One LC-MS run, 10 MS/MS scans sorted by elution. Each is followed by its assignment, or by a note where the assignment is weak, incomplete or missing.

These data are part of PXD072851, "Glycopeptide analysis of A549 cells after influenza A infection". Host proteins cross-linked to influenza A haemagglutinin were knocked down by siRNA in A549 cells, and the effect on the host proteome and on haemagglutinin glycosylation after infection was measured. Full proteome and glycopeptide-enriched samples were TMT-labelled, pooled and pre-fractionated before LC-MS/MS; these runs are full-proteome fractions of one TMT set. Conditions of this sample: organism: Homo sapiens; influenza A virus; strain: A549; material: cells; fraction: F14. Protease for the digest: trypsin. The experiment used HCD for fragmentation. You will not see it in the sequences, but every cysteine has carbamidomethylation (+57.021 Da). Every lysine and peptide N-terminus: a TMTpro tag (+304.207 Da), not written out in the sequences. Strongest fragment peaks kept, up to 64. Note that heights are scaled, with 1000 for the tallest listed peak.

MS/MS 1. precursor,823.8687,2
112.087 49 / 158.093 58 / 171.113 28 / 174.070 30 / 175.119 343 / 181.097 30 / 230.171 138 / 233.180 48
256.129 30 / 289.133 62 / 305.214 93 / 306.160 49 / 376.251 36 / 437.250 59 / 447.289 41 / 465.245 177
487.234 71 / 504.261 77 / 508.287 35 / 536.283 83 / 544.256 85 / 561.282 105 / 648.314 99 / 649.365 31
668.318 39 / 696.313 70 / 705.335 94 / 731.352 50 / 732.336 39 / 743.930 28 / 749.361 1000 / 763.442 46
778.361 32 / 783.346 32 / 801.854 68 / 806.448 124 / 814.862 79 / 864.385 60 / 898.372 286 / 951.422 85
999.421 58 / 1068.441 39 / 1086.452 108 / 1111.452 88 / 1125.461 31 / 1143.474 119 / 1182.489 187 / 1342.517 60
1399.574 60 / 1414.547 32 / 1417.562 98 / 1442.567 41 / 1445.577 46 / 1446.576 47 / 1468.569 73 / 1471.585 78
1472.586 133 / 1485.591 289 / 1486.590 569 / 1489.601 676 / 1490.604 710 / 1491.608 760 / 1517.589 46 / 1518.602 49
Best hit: CACSDTSGPTMR
Certainty: near certain, 99%
Molecular formula: C57[13C]7H108N18[15N]2O24S3
Precursor mass error: +2.8 ppm
Protein match: Nuclear pore complex protein Nup205 (NUP205, Q92621)
Location: 1071-1082
Assigned peaks:
- 749.361: y(7)+
- 175.119: y(1)+
- 898.372: b(5)+
- 1182.489: y(11)+
- 465.245: b(1)+
- 1143.474: b(8)+
- 1086.452: b(7)+
- 561.282: y(5)+
- 648.314: y(6)+
- 305.214: whole tag
- 1111.452: y(10)+
- 544.256: y(5)-NH3+
- 951.422: y(9)+
- 536.283: b(2)+
- 814.862: prec-H2O++
- 504.261: y(4)+
- 487.234: y(4)-NH3+
- 696.313: b(3)+
- 289.133: y(2)-NH3+
- 864.385: y(8)+
- 437.250: a(1)+
- 158.093: y(1)-NH3+
- 999.421: b(6)+
- 731.352: y(7)-H2O+
- 306.160: y(2)+
- 112.087: R-NH3 immonium
- 732.336: y(7)-NH3+
- 1068.441: b(7)-H2O+
- 668.318: a(3)+
- 508.287: a(2)+
- 783.346: b(4)+
- 1125.461: b(8)-H2O+
- 256.129: internal GPT

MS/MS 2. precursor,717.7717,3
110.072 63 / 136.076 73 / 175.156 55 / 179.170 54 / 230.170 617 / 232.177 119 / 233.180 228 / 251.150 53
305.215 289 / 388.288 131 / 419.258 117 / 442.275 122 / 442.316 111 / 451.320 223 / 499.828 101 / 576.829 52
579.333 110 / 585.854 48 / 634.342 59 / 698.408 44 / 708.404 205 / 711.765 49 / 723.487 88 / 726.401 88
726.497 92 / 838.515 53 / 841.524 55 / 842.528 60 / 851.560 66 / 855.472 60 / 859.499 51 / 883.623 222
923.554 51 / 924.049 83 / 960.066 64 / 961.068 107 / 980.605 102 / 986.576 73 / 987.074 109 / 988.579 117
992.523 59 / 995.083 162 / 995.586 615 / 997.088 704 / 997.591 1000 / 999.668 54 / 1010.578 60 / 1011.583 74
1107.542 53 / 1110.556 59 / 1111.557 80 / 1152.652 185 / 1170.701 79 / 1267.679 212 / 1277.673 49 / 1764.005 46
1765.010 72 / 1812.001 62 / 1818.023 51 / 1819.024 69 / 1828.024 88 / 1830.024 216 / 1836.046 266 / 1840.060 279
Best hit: NKEGDDKK isolated at M+1
Certainty: near certain, 99%
Molecular formula: C69[13C]28H164N16[15N]8O28
Protein match: Zinc finger RNA-binding protein (ZFR, Q96KR1)
Location: 770-777
Assigned peaks:
- 305.215: whole tag
- 451.320: y(1)+
- 883.623: y(2)+
- 1267.679: b(6)+
- 1152.652: b(5)+
- 419.258: b(1)+
- 442.316: y(2)++
- 980.605: b(3)+
- 499.828: y(3)++
- 1170.701: y(5)+
- 851.560: b(2)+
- 634.342: b(6)++
- 576.829: b(5)++
- 711.765: prec-NH3+++
- 585.854: y(5)++

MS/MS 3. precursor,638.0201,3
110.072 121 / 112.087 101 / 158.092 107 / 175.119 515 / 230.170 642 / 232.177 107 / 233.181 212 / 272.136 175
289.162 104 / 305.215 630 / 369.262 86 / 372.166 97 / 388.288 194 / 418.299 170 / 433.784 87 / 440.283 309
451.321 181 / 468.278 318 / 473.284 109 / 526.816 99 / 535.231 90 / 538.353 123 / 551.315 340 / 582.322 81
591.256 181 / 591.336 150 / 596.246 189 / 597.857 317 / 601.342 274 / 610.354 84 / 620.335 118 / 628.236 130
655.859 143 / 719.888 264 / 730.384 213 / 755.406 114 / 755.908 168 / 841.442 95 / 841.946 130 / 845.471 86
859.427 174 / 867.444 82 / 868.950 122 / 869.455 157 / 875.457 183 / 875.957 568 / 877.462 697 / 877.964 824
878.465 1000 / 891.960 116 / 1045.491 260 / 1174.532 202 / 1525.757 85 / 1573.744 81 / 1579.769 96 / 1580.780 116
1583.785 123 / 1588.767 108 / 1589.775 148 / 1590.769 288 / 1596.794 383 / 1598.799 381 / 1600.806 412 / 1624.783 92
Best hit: KEGEEEQAINR isolated at M+1
Certainty: near certain, 99%
Molecular formula: C68[13C]14H137N19[15N]4O28
Protein match: HEAT repeat-containing protein 1 (HEATR1, Q9H583)
Location: 1657-1667
Assigned peaks:
- 305.215: whole tag
- 175.119: y(1)+
- 601.342: y(5)+
- 719.888: b(7)++
- 1045.491: y(9)+
- 730.384: y(6)+
- 1174.532: y(10)+
- 272.136: y(2)-NH3+
- 859.427: y(7)+
- 755.908: b(8)++ isotope
- 591.336: b(5)++
- 655.859: b(6)++
- 755.406: b(8)++
- 473.284: y(4)+
- 158.092: y(1)-NH3+
- 289.162: y(2)+
- 112.087: R-NH3 immonium
- 526.816: b(4)++
- 433.784: b(2)++
- 369.262: b(1)++

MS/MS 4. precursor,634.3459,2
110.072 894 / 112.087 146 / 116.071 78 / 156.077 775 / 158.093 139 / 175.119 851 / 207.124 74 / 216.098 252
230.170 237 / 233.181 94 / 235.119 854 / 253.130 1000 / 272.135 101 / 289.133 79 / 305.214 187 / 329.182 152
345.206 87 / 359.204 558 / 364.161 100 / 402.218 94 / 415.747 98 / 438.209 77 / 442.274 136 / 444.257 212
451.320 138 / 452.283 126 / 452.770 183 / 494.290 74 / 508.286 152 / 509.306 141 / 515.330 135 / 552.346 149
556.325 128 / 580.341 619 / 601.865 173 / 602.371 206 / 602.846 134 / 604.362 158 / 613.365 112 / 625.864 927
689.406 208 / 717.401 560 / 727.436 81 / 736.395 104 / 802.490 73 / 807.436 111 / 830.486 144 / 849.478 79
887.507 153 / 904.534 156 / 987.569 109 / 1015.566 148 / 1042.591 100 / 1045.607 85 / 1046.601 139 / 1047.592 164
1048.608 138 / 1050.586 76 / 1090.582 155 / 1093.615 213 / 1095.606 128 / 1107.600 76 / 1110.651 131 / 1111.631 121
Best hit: FGAHLGQPH
Certainty: near certain, 99%
Molecular formula: C52[13C]7H87N15[15N]2O14
Precursor mass error: -1.7 ppm
Protein match: Integrin beta-4 (ITGB4, P16144)
Location: 1088-1096
Assigned peaks:
- 253.130: y(2)+
- 110.072: H immonium
- 235.119: y(2)-H2O+
- 156.077: y(1)+
- 580.341: b(3)+
- 717.401: b(4)+
- 359.204: b(4)++
- 444.257: b(6)++
- 689.406: a(4)+
- 305.214: whole tag
- 887.507: b(6)+
- 508.286: b(7)++
- 552.346: a(3)+
- 1015.566: b(7)+
- 830.486: b(5)+
- 509.306: b(2)+
- 452.283: b(1)+
- 987.569: a(7)+
- 364.161: y(3)-NH3+
- 415.747: b(5)++
- 438.209: y(4)+
- 802.490: a(5)+

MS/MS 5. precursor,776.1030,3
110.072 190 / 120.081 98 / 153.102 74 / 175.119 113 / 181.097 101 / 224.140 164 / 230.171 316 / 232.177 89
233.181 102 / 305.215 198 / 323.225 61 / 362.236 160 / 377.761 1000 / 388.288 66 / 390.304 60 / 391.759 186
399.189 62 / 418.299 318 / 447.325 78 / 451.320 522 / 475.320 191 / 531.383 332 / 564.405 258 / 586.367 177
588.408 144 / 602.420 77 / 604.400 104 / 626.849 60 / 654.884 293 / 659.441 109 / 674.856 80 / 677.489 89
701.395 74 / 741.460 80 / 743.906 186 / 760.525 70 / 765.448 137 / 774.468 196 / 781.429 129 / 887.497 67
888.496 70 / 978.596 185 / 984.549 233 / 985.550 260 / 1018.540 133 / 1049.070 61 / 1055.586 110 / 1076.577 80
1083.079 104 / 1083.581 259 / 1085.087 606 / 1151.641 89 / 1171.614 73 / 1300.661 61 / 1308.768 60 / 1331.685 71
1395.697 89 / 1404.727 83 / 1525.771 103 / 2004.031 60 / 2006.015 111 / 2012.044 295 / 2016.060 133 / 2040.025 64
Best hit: GILADEDSSRPVW[Dioxidation]LK
Certainty: very likely, 90%
Molecular formula: C91[13C]14H170N22[15N]4O32
Precursor mass error: +2.0 ppm
Protein match: Fatty acid synthase (FASN, P49327)
Location: 1430-1444
Assigned peaks:
- 451.320: y(1)+
- 654.884: y(8)++
- 564.405: y(2)+
- 305.215: whole tag
- 774.468: b(5)+
- 475.320: b(2)+
- 978.596: y(5)+
- 362.236: b(1)+
- 588.408: b(3)+
- 765.448: y(3)-NH3+
- 1018.540: b(7)+
- 659.441: b(4)+
- 674.856: b(10)++
- 447.325: a(2)+
- 1331.685: b(10)-NH3+
- 1308.768: y(8)+

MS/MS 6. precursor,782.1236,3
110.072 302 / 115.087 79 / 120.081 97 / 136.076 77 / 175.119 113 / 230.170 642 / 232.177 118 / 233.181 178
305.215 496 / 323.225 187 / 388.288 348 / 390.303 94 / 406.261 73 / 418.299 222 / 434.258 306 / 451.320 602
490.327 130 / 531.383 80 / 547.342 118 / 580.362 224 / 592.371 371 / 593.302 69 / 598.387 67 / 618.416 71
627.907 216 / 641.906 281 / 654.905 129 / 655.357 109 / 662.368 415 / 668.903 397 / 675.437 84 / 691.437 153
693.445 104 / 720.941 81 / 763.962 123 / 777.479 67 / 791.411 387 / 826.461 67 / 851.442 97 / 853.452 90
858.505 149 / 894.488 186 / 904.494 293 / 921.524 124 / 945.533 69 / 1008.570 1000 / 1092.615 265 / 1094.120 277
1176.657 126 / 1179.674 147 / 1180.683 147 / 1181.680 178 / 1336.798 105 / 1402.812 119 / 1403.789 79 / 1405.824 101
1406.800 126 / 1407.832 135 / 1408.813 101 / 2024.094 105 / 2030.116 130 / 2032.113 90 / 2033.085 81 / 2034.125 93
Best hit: ELDELKPW[Dioxidation]IEK
Certainty: very likely, 90%
Molecular formula: C89[13C]21H177N17[15N]6O31
Precursor mass error: -0.8 ppm
Protein match: U4/U6 small nuclear ribonucleoprotein Prp3 (PRPF3, O43395)
Location: 7-17
Assigned peaks:
- 1008.570: y(5)+
- 451.320: y(1)+
- 305.215: whole tag
- 662.368: b(3)+
- 668.903: b(6)++
- 791.411: b(4)+
- 434.258: b(1)+
- 904.494: b(5)+
- 580.362: y(2)+
- 894.488: y(4)-NH3+
- 547.342: b(2)+
- 1336.798: b(6)+
- 693.445: y(3)+
- 675.437: y(3)-H2O+
- 720.941: y(6)++
- 406.261: a(1)+
- 826.461: b(8)++
- 777.479: y(7)++

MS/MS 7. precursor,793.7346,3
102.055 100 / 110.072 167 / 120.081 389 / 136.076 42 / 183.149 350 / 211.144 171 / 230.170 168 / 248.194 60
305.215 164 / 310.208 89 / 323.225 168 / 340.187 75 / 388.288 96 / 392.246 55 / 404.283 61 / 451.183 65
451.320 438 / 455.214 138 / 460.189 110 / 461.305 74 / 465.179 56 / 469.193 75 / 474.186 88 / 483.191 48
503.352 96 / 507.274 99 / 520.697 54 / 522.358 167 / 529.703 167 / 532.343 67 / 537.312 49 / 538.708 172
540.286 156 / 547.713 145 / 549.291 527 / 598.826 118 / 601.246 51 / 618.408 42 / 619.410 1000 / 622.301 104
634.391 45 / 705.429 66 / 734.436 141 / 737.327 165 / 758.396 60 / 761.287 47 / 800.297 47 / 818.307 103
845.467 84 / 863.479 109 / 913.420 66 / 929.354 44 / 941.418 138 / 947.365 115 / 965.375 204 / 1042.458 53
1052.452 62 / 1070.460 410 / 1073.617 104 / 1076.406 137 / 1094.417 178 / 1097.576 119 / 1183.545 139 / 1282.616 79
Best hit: SDDDGFEIVPIEDPAK with an aluminium ion in place of three protons (+23.958 Da); the site is not settled
Certainty: very likely, 90%
Protein match: pre-rRNA 2'-O-ribose RNA methyltransferase FTSJ3 (FTSJ3, Q8IY81)
Location: 644-659
Assigned peaks:
- 619.410: y(3)+
- 549.291: y(7)++
- 451.320: y(1)+
- 1070.460: b(7)+
- 120.081: F immonium
- 183.149: internal PI-CO
- 211.144: internal PI
- 522.358: y(2)+
- 737.327: b(4)+
- 305.215: whole tag
- 540.286: y(7)-H2O++
- 734.436: y(4)+
- 1183.545: b(8)+
- 941.418: b(6)+
- 1097.576: y(7)+
- 598.826: y(8)++
- 622.301: b(3)+
- 102.055: E immonium
- 507.274: b(2)+
- 310.208: y(3)++
- 1282.616: b(9)+
- 913.420: a(6)+
- 1052.452: b(7)-H2O+
- 392.246: b(1)+

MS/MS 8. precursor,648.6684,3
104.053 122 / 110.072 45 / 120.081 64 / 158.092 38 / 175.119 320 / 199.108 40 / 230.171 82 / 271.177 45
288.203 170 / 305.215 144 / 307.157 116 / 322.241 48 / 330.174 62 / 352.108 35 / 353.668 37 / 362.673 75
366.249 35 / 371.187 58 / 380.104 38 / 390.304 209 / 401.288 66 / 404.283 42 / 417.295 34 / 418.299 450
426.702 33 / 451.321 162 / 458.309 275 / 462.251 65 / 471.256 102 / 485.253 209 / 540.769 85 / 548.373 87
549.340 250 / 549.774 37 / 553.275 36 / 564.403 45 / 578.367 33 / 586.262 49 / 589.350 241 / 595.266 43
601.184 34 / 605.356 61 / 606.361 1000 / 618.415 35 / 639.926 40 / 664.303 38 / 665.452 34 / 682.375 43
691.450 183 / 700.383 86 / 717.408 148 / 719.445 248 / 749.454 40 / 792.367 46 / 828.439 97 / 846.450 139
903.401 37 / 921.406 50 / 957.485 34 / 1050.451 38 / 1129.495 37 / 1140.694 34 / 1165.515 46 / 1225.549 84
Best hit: IMGIPEEEQMGLLR + an aluminium ion in place of three protons (+23.958 Da) (site open)
Certainty: toss-up, 50%
Could also be: IMGIPEEEQMGLLR with an aluminium ion in place of three protons (+23.958 Da) (unlocalised), toss-up, 40%
Two adjacent residues could be the other way round.
Protein match: Myosin-9 (MYH9, P35579)
Location: 328-341
Assigned peaks for the leading candidate:
- 606.361: b(3)+
- 418.299: b(1)+
- 175.119: y(1)+
- 458.309: y(4)+
- 549.340: b(2)+
- 719.445: b(4)+
- 589.350: y(5)+
- 390.304: a(1)+
- 691.450: a(4)+
- 288.203: y(2)+
- 717.408: y(6)+
- 305.215: whole tag
- 104.053: M immonium
- 700.383: y(6)-NH3+
- 1225.549: y(10)+
- 401.288: y(3)+
- 271.177: y(2)-NH3+
- 158.092: y(1)-NH3+
- 578.367: a(3)+
- 426.702: y(7)-H2O++

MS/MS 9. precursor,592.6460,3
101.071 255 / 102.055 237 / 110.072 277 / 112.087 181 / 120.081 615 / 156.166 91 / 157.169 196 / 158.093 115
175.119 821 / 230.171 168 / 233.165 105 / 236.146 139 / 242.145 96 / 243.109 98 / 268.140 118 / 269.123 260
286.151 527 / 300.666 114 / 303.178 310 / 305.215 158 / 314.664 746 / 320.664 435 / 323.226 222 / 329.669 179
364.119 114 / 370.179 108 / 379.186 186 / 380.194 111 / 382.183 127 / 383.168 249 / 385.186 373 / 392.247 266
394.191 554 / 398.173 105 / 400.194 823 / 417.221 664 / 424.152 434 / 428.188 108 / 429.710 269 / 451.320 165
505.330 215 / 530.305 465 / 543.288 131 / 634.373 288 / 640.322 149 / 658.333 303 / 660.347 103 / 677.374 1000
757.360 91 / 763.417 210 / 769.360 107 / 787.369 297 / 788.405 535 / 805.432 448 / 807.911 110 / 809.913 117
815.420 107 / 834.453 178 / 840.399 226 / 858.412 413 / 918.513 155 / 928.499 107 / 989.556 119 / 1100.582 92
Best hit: SLEEAIQFINQR + an aluminium ion in place of three protons (+23.958 Da) (site open)
Certainty: very likely, 90%
Protein match: Aldehyde dehydrogenase, dimeric NADP-preferring (ALDH3A1, P30838)
Location: 347-358
Assigned peaks:
- 677.374: y(5)+
- 400.194: y(3)-NH3+
- 175.119: y(1)+
- 417.221: y(3)+
- 120.081: F immonium
- 788.405: y(6)-NH3+
- 286.151: y(2)-NH3+
- 530.305: y(4)+
- 805.432: y(6)+
- 858.412: b(5)+
- 303.178: y(2)+
- 658.333: b(3)+
- 787.369: b(4)+
- 392.247: b(1)+
- 101.071: Q immonium
- 102.055: E immonium
- 840.399: b(5)-H2O+
- 505.330: b(2)+
- 112.087: R-NH3 immonium
- 305.215: whole tag
- 918.513: y(7)+
- 640.322: b(3)-H2O+
- 989.556: y(8)+
- 158.093: y(1)-NH3+
- 769.360: b(4)-H2O+
- 660.347: y(5)-NH3+
- 243.109: internal NQ
- 1100.582: y(9)-H2O+

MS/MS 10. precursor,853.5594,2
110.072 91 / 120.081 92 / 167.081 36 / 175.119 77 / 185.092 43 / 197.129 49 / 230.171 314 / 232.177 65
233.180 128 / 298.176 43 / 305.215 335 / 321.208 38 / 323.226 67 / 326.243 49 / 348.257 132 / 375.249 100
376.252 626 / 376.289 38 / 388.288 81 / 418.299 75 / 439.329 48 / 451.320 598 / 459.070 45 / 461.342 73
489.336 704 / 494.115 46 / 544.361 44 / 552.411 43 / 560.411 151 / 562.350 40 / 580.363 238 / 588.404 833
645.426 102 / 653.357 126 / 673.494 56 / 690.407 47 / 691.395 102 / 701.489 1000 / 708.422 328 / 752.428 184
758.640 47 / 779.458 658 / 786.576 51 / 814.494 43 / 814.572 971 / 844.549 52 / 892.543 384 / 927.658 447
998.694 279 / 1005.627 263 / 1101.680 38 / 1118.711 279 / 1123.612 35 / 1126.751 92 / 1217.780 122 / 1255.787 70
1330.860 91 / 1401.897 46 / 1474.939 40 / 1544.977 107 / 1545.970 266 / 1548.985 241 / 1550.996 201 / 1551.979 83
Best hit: ALVLLIAQEK
Certainty: near certain, 99%
Molecular formula: C67[13C]14H142N14[15N]4O20
Precursor mass error: +2.6 ppm
Protein match: Glutathione synthetase (GSS, P48637)
Location: 204-213
Assigned peaks:
- 701.489: b(4)+
- 814.572: b(5)+
- 588.404: b(3)+
- 489.336: b(2)+
- 779.458: y(4)+
- 376.252: b(1)+
- 451.320: y(1)+
- 927.658: b(6)+
- 892.543: y(5)+
- 305.215: whole tag
- 708.422: y(3)+
- 998.694: b(7)+
- 1118.711: y(7)+
- 1005.627: y(6)+
- 580.363: y(2)+
- 560.411: a(3)+
- 348.257: a(1)+
- 1217.780: y(8)+
- 691.395: y(3)-NH3+
- 1126.751: b(8)+
- 1330.860: y(9)+
- 461.342: a(2)+
- 1255.787: b(9)+
- 673.494: a(4)+
- 844.549: prec-H2O++
- 786.576: a(5)+
- 326.243: internal LVL
- 439.329: internal LVLL
- 690.407: y(3)-H2O+
- 562.350: y(2)-H2O+
- 1101.680: y(7)-NH3+